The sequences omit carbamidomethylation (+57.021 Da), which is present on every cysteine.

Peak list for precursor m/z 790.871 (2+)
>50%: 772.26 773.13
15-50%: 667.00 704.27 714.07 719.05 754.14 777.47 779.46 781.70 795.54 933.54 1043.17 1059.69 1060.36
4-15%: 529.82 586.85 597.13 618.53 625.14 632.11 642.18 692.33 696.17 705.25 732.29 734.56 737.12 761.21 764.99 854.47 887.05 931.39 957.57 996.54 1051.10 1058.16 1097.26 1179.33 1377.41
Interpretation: (-17.03)-QSGGGDSGGGGLFGLFGK, 0.60
Neutral mass: 1579.727 Da
Annotation: {"a11": 772.26, "b13": 1060.36, "b16": 1377.41}

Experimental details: organism=Ceratopteris richardii. Sample details: run type: fraction series; material: frond extract; extract: native extract, size exclusion chromatography. Protein digestion was performed with trypsin. The peptides were measured on Orbitrap Fusion. Fragment m/z values are accurate only to about 0.5.